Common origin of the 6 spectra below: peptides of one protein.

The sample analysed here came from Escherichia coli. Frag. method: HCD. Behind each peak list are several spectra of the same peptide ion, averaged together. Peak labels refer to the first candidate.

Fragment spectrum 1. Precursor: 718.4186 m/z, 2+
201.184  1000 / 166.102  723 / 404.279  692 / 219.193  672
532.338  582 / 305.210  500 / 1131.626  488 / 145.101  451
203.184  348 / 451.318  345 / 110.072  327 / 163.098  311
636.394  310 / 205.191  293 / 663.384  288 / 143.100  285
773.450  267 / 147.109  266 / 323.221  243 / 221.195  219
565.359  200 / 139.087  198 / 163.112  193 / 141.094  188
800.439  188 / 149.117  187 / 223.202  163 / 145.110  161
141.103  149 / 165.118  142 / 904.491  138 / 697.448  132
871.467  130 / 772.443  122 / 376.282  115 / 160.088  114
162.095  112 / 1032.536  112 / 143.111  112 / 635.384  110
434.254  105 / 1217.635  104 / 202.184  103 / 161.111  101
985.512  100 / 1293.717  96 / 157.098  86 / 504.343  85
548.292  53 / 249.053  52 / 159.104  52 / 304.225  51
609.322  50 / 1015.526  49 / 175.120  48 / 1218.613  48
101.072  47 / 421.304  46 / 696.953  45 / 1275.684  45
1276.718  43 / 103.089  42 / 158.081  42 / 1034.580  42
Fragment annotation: 451.318 y1; 565.359 y2; 636.394 y3; 773.450 y4; 904.491 y5; 1032.536 y6; 404.279 b1; 532.338 b2; 663.384 b3; 800.439 b4; 871.467 b5; 985.512 b6; 1015.526 y6-17; 376.282 a1; 504.343 a2; 635.384 a3; 772.443 a4; 101.072 immonium Q; 110.072 immonium H; 305.210 whole tag
Sequence: [iTRAQ8plex]-VQMHANK[iTRAQ8plex] 99%

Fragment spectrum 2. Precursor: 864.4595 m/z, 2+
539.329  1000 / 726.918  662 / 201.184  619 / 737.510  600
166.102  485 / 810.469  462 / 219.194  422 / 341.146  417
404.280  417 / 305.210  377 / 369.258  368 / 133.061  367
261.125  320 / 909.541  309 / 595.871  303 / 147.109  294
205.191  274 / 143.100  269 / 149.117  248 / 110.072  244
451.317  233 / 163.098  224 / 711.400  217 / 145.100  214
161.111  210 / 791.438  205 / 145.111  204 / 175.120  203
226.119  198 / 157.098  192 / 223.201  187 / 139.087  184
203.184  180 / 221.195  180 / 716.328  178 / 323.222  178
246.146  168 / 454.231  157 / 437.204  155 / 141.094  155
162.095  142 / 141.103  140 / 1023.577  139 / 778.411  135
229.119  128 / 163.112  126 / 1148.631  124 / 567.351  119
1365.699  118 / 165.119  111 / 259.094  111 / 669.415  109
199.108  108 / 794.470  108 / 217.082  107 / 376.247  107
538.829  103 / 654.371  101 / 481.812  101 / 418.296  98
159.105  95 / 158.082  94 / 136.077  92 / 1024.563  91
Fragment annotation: 133.061 y1; 246.146 y2; 404.280 b1; 567.351 b2; 654.371 b3; 711.400 b4; 810.469 b5; 909.541 b6; 1023.577 b7; 229.119 y2-17; 1365.699 b11-18; 136.077 immonium Y; 305.210 whole tag; 1024.563 b7 13C
Sequence: [iTRAQ8plex]-VYSGVVNSGDTVLN 99%

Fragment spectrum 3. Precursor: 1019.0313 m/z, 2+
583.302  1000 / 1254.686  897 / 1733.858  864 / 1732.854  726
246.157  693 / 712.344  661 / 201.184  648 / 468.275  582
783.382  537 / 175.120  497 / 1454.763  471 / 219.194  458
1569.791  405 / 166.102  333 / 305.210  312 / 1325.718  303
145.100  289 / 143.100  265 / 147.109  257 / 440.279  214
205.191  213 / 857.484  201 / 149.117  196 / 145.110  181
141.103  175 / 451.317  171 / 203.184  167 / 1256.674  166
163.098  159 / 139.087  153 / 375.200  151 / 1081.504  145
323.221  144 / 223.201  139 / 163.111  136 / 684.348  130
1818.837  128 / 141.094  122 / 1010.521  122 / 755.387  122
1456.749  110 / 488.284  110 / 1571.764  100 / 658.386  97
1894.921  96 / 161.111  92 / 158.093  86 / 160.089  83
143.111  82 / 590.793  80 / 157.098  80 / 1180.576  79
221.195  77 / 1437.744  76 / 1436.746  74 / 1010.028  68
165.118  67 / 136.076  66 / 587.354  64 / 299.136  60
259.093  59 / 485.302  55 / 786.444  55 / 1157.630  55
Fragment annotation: 175.120 y1; 246.157 y2; 375.200 y3; 488.284 y4; 587.354 y5; 658.386 y6; 786.444 y7; 857.484 y8; 1157.630 y11; 1254.686 y12; 1325.718 y13; 1454.763 y14; 1569.791 y15; 468.275 b1; 583.302 b2; 712.344 b3; 783.382 b4; 1081.504 b7; 1180.576 b8; 158.093 y1-17; 1436.746 y14-18; 1437.744 y14-17; 440.279 a1; 684.348 a3; 755.387 a4; 1010.028 parent-18(2+); 1010.521 parent-17(2+); 299.136 int PSN; 136.076 immonium Y; 305.210 whole tag
Sequence: [iTRAQ8plex]-YDEAPSNVAQAVIEAR 99%

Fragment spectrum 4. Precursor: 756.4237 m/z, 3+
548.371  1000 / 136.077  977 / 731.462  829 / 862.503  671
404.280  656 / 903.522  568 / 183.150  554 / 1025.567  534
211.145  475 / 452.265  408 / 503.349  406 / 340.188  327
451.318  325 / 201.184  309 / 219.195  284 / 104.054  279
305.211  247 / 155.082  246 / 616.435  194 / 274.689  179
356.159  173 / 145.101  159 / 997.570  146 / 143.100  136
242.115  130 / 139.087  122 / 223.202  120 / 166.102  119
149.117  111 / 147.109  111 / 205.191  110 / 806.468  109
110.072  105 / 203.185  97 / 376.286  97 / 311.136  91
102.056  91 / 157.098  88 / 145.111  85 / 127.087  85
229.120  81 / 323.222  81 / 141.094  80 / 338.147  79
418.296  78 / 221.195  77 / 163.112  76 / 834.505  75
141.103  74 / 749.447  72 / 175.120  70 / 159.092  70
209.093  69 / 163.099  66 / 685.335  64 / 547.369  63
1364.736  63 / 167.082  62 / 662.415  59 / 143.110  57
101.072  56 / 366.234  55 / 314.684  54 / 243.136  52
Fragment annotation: 451.318 y1; 548.371 y2; 274.689 y2(2+); 662.415 y3; 749.447 y4; 806.468 y5; 903.522 y6; 452.265 y6(2+); 404.280 b1; 503.349 b2; 616.435 b3; 731.462 b4; 862.503 b5; 1025.567 b6; 1364.736 b9; 376.286 a1; 834.505 a5; 997.570 a6; 127.087 int PG-28; 155.082 int PG; 183.150 int PL-28; 211.145 int PL; 229.120 int ID; 242.115 int PGS; 243.136 int LE; 340.188 int PLE; 356.159 int PGSN; 102.056 immonium E; 104.054 immonium M; 136.077 immonium Y; 305.211 whole tag
Sequence: [iTRAQ8plex]-VVIDMYPLEPGSNPK[iTRAQ8plex] 99%

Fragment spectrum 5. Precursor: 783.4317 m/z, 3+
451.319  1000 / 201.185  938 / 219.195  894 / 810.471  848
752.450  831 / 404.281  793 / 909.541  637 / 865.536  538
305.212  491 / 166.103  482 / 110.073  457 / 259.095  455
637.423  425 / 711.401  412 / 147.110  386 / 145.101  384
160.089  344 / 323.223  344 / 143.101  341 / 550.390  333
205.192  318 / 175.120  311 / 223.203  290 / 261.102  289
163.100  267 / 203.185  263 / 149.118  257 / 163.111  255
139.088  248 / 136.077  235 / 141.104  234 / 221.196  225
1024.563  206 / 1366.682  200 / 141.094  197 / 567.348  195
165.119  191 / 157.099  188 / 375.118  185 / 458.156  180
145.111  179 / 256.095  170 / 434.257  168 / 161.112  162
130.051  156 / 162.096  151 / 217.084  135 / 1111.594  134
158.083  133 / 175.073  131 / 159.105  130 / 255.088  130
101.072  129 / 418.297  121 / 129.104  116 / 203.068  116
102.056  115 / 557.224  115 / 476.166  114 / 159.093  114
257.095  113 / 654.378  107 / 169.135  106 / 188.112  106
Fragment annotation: 451.319 y1; 550.390 y2; 637.423 y3; 752.450 y4; 865.536 y5; 404.281 b1; 567.348 b2; 654.378 b3; 711.401 b4; 810.471 b5; 909.541 b6; 1024.563 b7; 1111.594 b8; 1366.682 b11-18; 375.118 int N[Deamidated]SGD; 136.077 immonium Y; 305.212 whole tag
Sequence: [iTRAQ8plex]-VYSGVVN[Deamidated]SGDTVLN[Deamidated]SVK[iTRAQ8plex] 99%

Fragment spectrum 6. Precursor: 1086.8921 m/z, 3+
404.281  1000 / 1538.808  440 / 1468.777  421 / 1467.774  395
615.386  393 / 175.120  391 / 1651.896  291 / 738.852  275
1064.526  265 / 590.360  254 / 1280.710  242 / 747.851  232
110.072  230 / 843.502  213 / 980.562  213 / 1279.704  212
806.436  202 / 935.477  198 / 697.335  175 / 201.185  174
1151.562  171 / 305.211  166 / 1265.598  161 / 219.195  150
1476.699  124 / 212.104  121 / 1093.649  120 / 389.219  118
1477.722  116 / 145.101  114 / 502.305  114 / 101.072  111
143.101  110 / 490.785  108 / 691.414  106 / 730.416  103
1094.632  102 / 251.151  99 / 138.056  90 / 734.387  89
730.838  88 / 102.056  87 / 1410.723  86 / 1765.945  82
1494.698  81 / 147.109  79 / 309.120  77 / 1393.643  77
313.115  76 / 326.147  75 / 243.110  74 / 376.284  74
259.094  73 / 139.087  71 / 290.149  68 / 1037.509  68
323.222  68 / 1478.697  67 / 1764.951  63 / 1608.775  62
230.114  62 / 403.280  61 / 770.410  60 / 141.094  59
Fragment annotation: 175.120 y1; 290.149 y2; 389.219 y3; 502.305 y4; 615.386 y5; 730.416 y6; 843.502 y7; 980.562 y8; 490.785 y8(2+); 1093.649 y9; 1279.704 y11; 1410.723 y12; 1467.774 y13; 734.387 y13(2+); 1538.808 y14; 1651.896 y15; 1764.951 y16; 404.281 b1; 590.360 b2; 691.414 b3; 806.436 b4; 935.477 b5; 1064.526 b6; 1151.562 b7; 1265.598 b8; 1393.643 b9; 1494.698 b10; 1476.699 b10-18; 376.284 a1; 212.104 int QT-18; 230.114 int QT; 243.110 int NQ; 251.151 int LH; 259.094 int EE; 101.072 immonium Q; 102.056 immonium E; 110.072 immonium H; 305.211 whole tag; 1280.710 y11 13C; 1468.777 y13 13C; 1477.722 b10-18 13C; 1765.945 y16 13C
Sequence: [iTRAQ8plex]-VWTDEESNQTIIAGMGELHLDIIVDR 99%

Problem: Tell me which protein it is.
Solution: Elongation factor G (fusA, P0A6M8).

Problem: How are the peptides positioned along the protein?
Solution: VYSGVVNSGDTVLN (338-351), VYSGVVNSGDTVLNSVK (338-354), VQMHANK (364-370), VWTDEESNQTIIAGMGELHLDIIVDR (447-472), VVIDMYPLEPGSNPK (518-532), YDEAPSNVAQAVIEAR (687-702).

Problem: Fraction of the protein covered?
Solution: 81 of the 704 residues, or 12%.